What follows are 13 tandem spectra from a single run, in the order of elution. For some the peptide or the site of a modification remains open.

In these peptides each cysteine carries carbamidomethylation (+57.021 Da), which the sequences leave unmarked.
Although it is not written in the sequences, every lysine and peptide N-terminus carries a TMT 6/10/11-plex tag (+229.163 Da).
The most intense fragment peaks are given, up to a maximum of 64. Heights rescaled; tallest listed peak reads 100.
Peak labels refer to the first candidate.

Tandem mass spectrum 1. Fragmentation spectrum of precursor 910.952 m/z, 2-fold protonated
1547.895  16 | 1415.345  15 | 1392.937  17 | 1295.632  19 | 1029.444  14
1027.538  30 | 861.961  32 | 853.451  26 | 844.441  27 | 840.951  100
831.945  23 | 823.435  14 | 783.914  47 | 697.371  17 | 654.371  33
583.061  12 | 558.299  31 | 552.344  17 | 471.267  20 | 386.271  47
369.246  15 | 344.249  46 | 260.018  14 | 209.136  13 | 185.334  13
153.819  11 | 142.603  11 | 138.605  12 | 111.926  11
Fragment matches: 386.271 is b1, 471.267 is y5, 552.344 is b3-H2O, 861.961 is precursor-H3PO4 2+, 1027.538 is b8
Rank 1: RPSPTSGDS(ph)RPAAGR
Confidence: 0.30
Runners-up: RPS(ph)PTSGDSRPAAGR - 0.20

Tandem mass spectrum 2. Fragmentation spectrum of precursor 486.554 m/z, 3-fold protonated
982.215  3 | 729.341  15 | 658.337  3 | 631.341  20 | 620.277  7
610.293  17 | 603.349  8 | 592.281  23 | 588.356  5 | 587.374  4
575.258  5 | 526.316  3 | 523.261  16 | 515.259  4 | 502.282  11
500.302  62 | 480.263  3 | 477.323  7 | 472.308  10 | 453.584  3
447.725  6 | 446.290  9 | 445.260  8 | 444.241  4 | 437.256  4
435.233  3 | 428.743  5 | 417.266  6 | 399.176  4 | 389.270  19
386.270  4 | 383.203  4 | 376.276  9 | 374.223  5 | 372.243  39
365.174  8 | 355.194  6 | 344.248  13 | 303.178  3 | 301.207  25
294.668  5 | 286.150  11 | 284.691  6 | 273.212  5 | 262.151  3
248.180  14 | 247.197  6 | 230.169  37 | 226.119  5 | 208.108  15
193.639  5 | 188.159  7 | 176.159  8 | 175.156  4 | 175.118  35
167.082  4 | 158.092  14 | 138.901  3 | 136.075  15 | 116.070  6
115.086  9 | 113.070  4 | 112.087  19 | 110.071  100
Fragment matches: 110.071 is H immonium, 112.087 is R-NH3 immonium, 136.075 is Y immonium, 158.092 is y1-NH3, 175.118 is y1, 230.169 is whole tag, 273.212 is a1, 286.150 is y2-NH3, 301.207 is b1, 303.178 is y2, 344.248 is a2, 365.174 is y6-H3PO4 2+, 372.243 is b2, 447.725 is b7-H3PO4 2+, 472.308 is a3, 500.302 is b3, 523.261 is y4, 592.281 is y5-H3PO4, 603.349 is a4, 631.341 is b4, 729.341 is y6-H3PO4
Rank 1: AAQMHS(ph)GYQR
Confidence: 0.99
Protein's organism: Homo sapiens

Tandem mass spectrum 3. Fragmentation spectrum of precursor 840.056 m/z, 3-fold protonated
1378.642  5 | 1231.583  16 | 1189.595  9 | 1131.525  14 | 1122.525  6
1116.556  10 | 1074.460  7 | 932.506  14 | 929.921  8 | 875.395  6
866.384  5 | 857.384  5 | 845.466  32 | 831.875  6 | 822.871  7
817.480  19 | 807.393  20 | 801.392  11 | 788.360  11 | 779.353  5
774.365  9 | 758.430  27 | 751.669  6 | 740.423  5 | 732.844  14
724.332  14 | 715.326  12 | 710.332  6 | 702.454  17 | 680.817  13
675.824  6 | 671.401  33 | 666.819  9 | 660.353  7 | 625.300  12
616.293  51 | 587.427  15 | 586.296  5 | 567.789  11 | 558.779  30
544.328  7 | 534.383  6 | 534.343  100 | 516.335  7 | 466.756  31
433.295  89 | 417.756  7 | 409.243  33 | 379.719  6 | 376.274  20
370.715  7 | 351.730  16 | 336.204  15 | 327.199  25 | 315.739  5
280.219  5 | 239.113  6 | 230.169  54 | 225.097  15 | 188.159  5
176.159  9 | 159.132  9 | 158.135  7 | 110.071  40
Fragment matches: 110.071 is H immonium, 225.097 is internal SH, 230.169 is whole tag, 239.113 is internal HT, 327.199 is y4-H2O 2+, 336.204 is y4 2+, 351.730 is b2 2+, 370.715 is y5-H2O 2+, 376.274 is y1, 379.719 is y5 2+, 409.243 is b3 2+, 433.295 is y2, 466.756 is b4 2+, 516.335 is y3-H2O, 534.343 is y3, 558.779 is b6-H3PO4 2+, 586.296 is y9-H2O 2+, 587.427 is b1, 616.293 is b7-H3PO4 2+, 671.401 is y4, 680.817 is b8-H3PO4 2+, 702.454 is b2, 710.332 is y11 2+, 724.332 is b9-H3PO4 2+, 740.423 is y5-H2O, 758.430 is y5, 788.360 is b10-H3PO4 2+, 807.393 is precursor-H3PO4 3+, 817.480 is b3, 831.875 is b11-H3PO4 2+, 845.466 is y6, 875.395 is b12-H3PO4 2+, 932.506 is b4, 1116.556 is b6-H3PO4, 1189.595 is y9, 1231.583 is b7-H3PO4
Rank 1: KDDDS(ph)DDESQSSHTGK
Confidence: 0.95
Protein's organism: Homo sapiens

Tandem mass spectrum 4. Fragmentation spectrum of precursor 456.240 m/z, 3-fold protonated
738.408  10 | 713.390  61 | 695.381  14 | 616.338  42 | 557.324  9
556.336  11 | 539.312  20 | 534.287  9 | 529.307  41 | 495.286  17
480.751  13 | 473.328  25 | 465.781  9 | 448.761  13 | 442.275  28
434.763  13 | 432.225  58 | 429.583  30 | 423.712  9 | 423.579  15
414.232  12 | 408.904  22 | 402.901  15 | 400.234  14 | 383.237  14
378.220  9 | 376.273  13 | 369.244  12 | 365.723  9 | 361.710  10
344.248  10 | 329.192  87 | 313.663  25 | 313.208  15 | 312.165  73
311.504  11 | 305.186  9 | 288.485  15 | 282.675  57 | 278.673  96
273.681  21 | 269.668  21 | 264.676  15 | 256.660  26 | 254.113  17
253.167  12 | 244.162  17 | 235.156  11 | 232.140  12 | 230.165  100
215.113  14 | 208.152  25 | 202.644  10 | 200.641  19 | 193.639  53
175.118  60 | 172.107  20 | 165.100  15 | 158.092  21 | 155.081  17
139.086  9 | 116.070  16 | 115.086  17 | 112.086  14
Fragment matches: 112.086 is R-NH3 immonium, 155.081 is internal PG, 158.092 is y1-NH3, 165.100 is y3 2+, 175.118 is y1, 193.639 is b1 2+, 215.113 is y2-NH3, 232.140 is y2, 235.156 is b2-H2O 2+, 244.162 is b2 2+, 278.673 is b3-H3PO4 2+, 312.165 is y3-NH3, 329.192 is y3, 414.232 is b6-H3PO4 2+, 423.579 is precursor-H3PO4 3+, 442.275 is y4, 529.307 is y5, 556.336 is b3-H3PO4, 616.338 is y6, 695.381 is y7-H2O, 713.390 is y7
Rank 1: RTS(ph)PSSLPGR
Confidence: 0.90
Runners-up: RT(ph)SPSSLPGR - 0.05
Protein's organism: Homo sapiens

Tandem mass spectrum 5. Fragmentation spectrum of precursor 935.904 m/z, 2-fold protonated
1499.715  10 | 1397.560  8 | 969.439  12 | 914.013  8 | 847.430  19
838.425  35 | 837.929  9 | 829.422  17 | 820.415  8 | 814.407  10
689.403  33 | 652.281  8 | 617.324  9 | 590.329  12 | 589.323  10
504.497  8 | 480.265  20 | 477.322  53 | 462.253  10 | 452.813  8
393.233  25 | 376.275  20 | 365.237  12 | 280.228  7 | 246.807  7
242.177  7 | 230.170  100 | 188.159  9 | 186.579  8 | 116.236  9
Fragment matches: 230.170 is whole tag, 365.237 is a1, 376.275 is y1, 393.233 is b1, 462.253 is b2-H2O, 477.322 is y2, 480.265 is b2, 589.323 is a3, 617.324 is b3, 689.403 is y4, 1397.560 is b11-H3PO4
Rank 1: YSHS(ph)GSSS(ph)PDTK
Confidence: 0.30
Runners-up: YSHSGS(ph)SS(ph)PDTK - 0.25; YSHSGSS(ph)S(ph)PDTK - 0.25; YSHS(ph)GSS(ph)SPDTK - 0.05
Protein's organism: Homo sapiens

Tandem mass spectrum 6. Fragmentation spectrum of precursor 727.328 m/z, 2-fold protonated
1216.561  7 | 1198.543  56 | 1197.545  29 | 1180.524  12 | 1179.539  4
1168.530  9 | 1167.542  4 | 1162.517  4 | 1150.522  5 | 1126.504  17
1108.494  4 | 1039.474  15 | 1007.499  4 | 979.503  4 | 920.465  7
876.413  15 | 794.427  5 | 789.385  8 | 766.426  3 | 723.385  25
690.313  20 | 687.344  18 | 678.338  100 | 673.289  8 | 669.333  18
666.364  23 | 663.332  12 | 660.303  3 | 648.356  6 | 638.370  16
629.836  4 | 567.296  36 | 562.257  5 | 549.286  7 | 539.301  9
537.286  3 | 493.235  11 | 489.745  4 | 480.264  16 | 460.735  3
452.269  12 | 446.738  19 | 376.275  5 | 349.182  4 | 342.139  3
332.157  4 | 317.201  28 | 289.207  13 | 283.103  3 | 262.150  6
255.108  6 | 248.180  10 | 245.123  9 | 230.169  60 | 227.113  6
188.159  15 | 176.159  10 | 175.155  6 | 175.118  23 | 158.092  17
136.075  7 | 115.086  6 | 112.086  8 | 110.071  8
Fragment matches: 112.086 is R-NH3 immonium, 136.075 is Y immonium, 158.092 is y1-NH3, 175.118 is y1, 230.169 is whole tag, 245.123 is y2-NH3, 262.150 is y2, 289.207 is a1, 317.201 is b1, 332.157 is y3-NH3, 349.182 is y3, 452.269 is a2, 480.264 is b2, 493.235 is y5, 539.301 is a3, 549.286 is b3-H2O, 562.257 is y6-H3PO4, 567.296 is b3, 638.370 is a4, 648.356 is b4-H2O, 666.364 is b4, 678.338 is precursor-H3PO4 2+, 690.313 is y8-H3PO4, 723.385 is b5, 766.426 is a6, 789.385 is y9-H3PO4, 794.427 is b6, 876.413 is y10-H3PO4, 920.465 is b8-H3PO4, 1007.499 is b9-H3PO4, 1039.474 is y11-H3PO4
Rank 1: SYSVGAS(ph)GSSSR
Confidence: 0.99
Protein's organism: Homo sapiens

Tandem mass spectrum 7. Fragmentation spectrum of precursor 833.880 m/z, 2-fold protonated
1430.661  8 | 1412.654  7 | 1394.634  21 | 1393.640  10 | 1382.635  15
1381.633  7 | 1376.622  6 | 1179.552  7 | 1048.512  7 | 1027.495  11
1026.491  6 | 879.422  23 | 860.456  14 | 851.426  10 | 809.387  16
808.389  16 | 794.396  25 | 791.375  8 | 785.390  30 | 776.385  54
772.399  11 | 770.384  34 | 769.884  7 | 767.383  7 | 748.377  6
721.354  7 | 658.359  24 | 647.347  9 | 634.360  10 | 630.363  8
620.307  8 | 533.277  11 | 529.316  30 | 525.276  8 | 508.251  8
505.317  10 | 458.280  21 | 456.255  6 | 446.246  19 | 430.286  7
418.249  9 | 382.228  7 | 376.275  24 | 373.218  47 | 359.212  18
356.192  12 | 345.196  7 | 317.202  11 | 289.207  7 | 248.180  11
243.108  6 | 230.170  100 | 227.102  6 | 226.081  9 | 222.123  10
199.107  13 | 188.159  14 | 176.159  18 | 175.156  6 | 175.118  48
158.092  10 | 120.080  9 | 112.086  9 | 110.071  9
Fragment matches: 112.086 is R-NH3 immonium, 120.080 is F immonium, 158.092 is y1-NH3, 175.118 is y1, 230.170 is whole tag, 289.207 is a1, 317.202 is b1, 356.192 is y3-NH3, 373.218 is y3, 418.249 is a2, 446.246 is b2, 456.255 is y4-H3PO4, 533.277 is b3, 620.307 is b4, 721.354 is b5, 808.389 is b6, 809.387 is b6 M+1, 851.426 is a7, 879.422 is b7, 1026.491 is b8
Rank 1: SESSTSAFST(ph)PTR
Confidence: 0.95
Protein's organism: Homo sapiens

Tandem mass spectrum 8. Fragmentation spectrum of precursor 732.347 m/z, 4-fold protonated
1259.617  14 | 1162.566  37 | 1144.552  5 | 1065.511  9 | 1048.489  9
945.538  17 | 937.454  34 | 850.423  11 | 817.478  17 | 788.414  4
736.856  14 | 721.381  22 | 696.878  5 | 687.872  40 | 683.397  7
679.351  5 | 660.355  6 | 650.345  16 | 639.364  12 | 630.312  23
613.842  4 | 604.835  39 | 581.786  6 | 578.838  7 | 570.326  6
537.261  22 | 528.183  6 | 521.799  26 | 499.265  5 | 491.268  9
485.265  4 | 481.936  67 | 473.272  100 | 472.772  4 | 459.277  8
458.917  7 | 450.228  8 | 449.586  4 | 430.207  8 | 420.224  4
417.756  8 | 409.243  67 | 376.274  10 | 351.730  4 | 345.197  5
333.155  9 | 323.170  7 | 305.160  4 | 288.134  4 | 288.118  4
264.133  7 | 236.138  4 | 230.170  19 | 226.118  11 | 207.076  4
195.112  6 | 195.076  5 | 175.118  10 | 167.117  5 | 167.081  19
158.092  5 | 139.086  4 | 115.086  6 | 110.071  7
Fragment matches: 158.092 is y1-NH3, 167.117 is internal PP-CO, 175.118 is y1, 195.112 is internal PP, 226.118 is internal QP, 230.170 is whole tag, 288.118 is internal SEA, 323.170 is internal QPP, 345.197 is b1, 351.730 is b2 2+, 409.243 is b3 2+, 420.224 is internal PPPQ, 450.228 is y4, 473.272 is b4 2+, 521.799 is b5 2+, 537.261 is y5, 570.326 is b6 2+, 581.786 is y11 2+, 604.835 is b7-H3PO4 2+, 630.312 is y12 2+, 650.345 is y6, 721.381 is y7, 736.856 is b9-H3PO4 2+, 817.478 is b3, 850.423 is y8, 937.454 is y9, 945.538 is b4, 1048.489 is y10-NH3, 1065.511 is y10, 1144.552 is y11-H2O, 1162.566 is y11, 1259.617 is y12
Rank 1: DKDQPPS(ph)PS(ph)PPPQSEALSSTSR
Confidence: 0.99
Protein's organism: Homo sapiens

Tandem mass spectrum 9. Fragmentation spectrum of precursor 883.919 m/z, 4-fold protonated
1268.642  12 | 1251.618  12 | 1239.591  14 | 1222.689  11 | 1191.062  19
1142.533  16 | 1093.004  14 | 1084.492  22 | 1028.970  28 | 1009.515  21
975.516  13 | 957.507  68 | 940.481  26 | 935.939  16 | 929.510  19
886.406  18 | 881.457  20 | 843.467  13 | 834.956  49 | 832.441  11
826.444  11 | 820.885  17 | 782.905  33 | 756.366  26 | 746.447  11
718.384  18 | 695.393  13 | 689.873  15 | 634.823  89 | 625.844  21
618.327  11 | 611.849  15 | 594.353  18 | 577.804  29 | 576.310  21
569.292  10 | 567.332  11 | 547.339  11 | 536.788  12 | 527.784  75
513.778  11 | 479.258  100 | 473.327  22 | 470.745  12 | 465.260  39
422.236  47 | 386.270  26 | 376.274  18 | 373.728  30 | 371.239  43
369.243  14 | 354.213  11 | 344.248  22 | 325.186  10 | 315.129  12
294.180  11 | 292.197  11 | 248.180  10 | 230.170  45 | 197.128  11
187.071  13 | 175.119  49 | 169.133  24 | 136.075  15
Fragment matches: 136.075 is Y immonium, 169.133 is internal PV-CO, 175.119 is y1, 187.071 is internal GE, 197.128 is internal PV, 230.170 is whole tag, 294.180 is internal PPV, 315.129 is internal QGE, 325.186 is internal PVQ, 354.213 is y3-NH3, 371.239 is y3, 386.270 is b1, 422.236 is b5-H3PO4 2+, 479.258 is b6-H3PO4 2+, 513.778 is y10 2+, 527.784 is b7-H3PO4 2+, 567.332 is y5-NH3, 569.292 is y11-NH3 2+, 576.310 is b8-H3PO4 2+, 577.804 is y11 2+, 594.353 is b3-NH3, 625.844 is b9-H3PO4 2+, 634.823 is y12 2+, 689.873 is b10-H3PO4 2+, 695.393 is y6-NH3, 718.384 is b11-H3PO4 2+, 756.366 is y15 2+, 782.905 is b12-H3PO4 2+, 820.885 is y16 2+, 832.441 is b13-H3PO4 2+, 843.467 is b5-H3PO4, 881.457 is y8-NH3, 886.406 is y17 2+, 935.939 is y18 2+, 957.507 is b6-H3PO4, 1009.515 is y10-NH3, 1028.970 is y20 2+, 1084.492 is y21-NH3 2+, 1093.004 is y21 2+, 1142.533 is y22 2+, 1191.062 is y23 2+, 1239.591 is y24 2+, 1251.618 is y12-NH3, 1268.642 is y12
Rank 1: RPQYS(ph)NPPVQGEVMEGADNQGAGEQGRPVR
Confidence: 0.99
Protein's organism: Homo sapiens

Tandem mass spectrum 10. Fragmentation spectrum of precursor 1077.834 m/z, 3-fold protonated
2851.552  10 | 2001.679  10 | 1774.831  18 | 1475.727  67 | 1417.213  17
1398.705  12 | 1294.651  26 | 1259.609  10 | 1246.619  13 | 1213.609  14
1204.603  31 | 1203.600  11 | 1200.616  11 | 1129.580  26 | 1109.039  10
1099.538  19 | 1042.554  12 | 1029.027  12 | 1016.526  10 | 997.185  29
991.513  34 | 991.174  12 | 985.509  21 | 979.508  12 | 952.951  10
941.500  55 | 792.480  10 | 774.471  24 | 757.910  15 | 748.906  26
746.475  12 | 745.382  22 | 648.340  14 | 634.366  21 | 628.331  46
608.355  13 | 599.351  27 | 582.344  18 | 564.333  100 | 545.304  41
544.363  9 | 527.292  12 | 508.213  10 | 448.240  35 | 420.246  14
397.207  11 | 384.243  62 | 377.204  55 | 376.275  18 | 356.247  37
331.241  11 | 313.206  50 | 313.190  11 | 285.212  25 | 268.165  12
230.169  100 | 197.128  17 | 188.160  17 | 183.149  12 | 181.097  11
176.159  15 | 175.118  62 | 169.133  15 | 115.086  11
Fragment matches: 175.118 is y1, 230.169 is whole tag, 268.165 is internal PVA, 377.204 is b1, 384.243 is b2-CH4SO, 397.207 is internal PVAE, 420.246 is a2, 448.240 is b2, 527.292 is y4-H2O, 628.331 is b4-H3PO4, 745.382 is y6, 941.500 is y8, 1042.554 is y9, 1099.538 is y21-H3PO4 2+, 1129.580 is y10, 1200.616 is y11, 1204.603 is y23-H3PO4 2+, 1475.727 is y14, 1774.831 is y17
Rank 1: M(ox)APT(ph)PIPTRS(ph)PSDSSTASTPVAEQIER
Confidence: 0.80
Runners-up: M(ox)APT(ph)PIPT(ph)RSPSDSSTASTPVAEQIER - 0.15
Protein's organism: Homo sapiens

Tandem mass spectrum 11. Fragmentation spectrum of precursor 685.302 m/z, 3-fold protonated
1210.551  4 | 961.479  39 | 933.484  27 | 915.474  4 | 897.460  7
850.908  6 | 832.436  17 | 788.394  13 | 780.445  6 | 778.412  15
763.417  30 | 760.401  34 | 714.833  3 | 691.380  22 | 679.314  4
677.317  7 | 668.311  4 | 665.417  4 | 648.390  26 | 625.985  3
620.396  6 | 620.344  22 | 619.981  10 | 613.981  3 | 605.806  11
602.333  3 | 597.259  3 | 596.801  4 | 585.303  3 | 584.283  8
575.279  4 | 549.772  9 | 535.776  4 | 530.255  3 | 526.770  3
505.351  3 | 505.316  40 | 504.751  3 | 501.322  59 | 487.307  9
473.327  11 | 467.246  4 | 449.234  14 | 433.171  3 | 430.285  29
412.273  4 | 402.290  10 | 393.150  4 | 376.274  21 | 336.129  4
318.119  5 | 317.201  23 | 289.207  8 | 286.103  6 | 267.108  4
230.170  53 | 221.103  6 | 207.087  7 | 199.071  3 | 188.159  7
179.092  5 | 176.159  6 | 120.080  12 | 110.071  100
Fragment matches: 110.071 is H immonium, 120.080 is F immonium, 230.170 is whole tag, 267.108 is internal EH, 289.207 is a1, 317.201 is b1, 376.274 is y1, 402.290 is a2, 412.273 is b2-H2O, 430.285 is b2, 449.234 is y6-H3PO4 2+, 473.327 is a3, 487.307 is y2-H2O, 501.322 is b3, 505.316 is y2, 549.772 is b8-H3PO4 2+, 597.259 is y8-H3PO4 2+, 602.333 is y3-H2O, 620.344 is y3, 620.396 is a4, 648.390 is b4, 691.380 is y4, 760.401 is y5-H3PO4, 763.417 is b5, 832.436 is b6-H3PO4, 897.460 is y6-H3PO4, 961.479 is b7-H3PO4
Rank 1: SLAFDS(ph)EHS(ph)ADEK
Confidence: 0.99
Protein's organism: Homo sapiens

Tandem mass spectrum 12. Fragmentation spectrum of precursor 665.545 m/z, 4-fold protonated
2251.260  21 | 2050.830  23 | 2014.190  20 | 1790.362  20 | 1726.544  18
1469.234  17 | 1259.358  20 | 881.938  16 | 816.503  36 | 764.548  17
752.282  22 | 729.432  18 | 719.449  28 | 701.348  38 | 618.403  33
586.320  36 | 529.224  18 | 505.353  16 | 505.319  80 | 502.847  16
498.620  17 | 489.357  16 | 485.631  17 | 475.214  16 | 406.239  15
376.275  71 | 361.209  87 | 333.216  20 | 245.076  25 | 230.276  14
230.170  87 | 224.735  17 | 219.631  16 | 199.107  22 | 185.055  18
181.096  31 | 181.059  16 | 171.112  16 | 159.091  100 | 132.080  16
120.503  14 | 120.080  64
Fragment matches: 159.091 is W immonium, 171.112 is internal PT-CO, 181.096 is internal PT-H2O, 199.107 is internal PT, 230.170 is whole tag, 245.076 is internal DE, 333.216 is a1, 361.209 is b1, 376.275 is y1, 505.319 is y2, 586.320 is b3, 618.403 is y3, 701.348 is b4, 719.449 is y4, 816.503 is y5
Rank 1: MPQDGS(ph)DDEDEEWPTLEK
Confidence: 0.90
Protein's organism: Homo sapiens

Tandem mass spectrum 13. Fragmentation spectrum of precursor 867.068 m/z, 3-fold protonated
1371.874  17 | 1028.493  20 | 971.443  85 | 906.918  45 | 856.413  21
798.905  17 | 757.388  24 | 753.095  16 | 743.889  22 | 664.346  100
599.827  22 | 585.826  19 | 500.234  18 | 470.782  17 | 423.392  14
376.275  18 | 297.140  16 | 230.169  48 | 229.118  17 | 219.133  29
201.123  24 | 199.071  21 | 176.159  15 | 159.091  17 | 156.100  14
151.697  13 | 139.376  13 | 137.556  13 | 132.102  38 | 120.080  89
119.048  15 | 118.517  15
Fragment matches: 132.102 is y1, 159.091 is W immonium, 201.123 is y2-H2O, 219.133 is y2, 229.118 is internal DL, 230.169 is whole tag, 470.782 is b4 2+, 599.827 is b6 2+, 664.346 is b7 2+, 757.388 is b8 2+, 798.905 is b9-H3PO4 2+, 856.413 is b10-H3PO4 2+, 971.443 is b12-H3PO4 2+
Rank 1: SKHEEEEWT(ph)DDDLVESL
Confidence: 0.99
Protein's organism: Homo sapiens

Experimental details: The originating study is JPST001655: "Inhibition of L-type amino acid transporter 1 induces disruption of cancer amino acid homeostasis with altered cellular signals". In terms of species, the sample is from Homo sapiens. Cleaved with trypsin. MS used: Q Exactive.